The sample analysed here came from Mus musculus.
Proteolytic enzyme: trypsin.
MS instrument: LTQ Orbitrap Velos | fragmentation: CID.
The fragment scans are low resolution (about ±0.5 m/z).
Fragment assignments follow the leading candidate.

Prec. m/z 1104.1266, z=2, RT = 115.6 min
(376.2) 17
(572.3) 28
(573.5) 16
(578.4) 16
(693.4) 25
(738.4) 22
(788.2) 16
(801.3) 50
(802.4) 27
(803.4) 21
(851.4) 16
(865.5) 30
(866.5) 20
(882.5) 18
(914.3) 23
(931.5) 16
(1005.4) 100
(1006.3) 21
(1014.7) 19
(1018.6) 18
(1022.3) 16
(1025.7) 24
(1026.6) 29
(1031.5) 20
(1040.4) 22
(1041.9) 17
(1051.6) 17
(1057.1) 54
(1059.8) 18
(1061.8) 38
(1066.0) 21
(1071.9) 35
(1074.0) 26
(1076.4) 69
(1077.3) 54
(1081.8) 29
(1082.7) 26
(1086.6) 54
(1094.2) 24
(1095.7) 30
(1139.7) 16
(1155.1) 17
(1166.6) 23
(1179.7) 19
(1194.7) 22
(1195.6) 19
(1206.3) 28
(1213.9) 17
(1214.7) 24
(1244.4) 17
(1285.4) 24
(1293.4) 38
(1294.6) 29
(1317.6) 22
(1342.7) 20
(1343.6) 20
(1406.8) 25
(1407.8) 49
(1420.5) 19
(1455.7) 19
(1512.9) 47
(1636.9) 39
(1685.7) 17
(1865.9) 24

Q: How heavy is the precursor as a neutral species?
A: A neutral mass of 2206.239 Da follows from (m/z − 1.00728) × 2.

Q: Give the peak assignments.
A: 376.2 y1 +K[TMT6plex], 693.4 y4 +GIF, 865.5 y6 +AT, 1406.8 y11, 572.3 b3 +[TMT6plex]-LND, 801.3 b5 +ND, 914.3 b6 +I, 1342.7 b10, 802.4 b5 iso1, 866.5 y6 iso1, 1343.6 b10 iso1

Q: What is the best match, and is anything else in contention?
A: [TMT6plex]-LNDNDISVLEATGIFK[TMT6plex]
Posterior probability: 99%
Lower-ranked matches: none found

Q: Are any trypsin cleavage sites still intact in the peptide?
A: There are none.

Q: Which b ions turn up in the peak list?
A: b3, b5, b6 and b10.

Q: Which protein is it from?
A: Slit homolog 3 protein (Slit3, Q9WVB4), residues 539 to 554.